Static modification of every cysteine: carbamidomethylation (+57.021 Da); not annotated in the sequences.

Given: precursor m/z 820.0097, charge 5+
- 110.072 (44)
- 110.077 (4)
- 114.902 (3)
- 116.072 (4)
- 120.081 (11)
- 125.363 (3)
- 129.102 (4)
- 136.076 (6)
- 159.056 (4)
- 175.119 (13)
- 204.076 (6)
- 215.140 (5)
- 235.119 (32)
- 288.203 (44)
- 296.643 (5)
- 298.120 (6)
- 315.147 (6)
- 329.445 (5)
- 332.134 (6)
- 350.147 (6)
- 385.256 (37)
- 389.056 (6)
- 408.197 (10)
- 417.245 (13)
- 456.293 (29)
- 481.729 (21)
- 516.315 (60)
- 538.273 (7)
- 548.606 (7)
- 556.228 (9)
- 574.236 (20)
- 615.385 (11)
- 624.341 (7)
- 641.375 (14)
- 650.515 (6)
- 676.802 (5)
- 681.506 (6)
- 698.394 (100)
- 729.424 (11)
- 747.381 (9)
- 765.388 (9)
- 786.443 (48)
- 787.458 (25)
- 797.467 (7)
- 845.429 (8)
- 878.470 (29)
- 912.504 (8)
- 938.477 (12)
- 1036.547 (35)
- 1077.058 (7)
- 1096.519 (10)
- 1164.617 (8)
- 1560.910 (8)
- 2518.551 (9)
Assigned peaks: [(175.119, "y_1"), (288.203, "y_2"), (417.245, "y_3"), (516.315, "y_4"), (615.385, "y_5"), (729.424, "y_6"), (786.443, "y_7"), (1036.547, "y_9"), (1164.617, "y_10"), (235.119, "b_2"), (350.147, "b_3"), (574.236, "b_5"), (408.197, "b_7++"), (481.729, "b_8++"), (538.273, "b_9++"), (332.134, "b_3-H2O"), (556.228, "b_5-H2O"), (110.072, "imm. H"), (120.081, "imm. F"), (136.076, "imm. Y")]
Peptide: HPDSHQLFIGN[Deamidated]LPHEVDKSELKDFFQSYGNVVELR
Confidence: more likely than not
Other contenders: HPDSHQLFIGNLPHEVDKSELKDFFQSYGNVVELR at M+1 [less likely]; HPDSHQLFIGNLPHEVDKSELKDFFQ[Deamidated]SYGNVVELR [less likely]
Source protein: Ras GTPase-activating protein-binding protein 1 (G3BP1, Q13283); Taxon: Homo sapiens; Neutral mass: 4095.012 Da

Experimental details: Material from Homo sapiens was analysed. Digestion: trypsin. Fragmentation = HCD.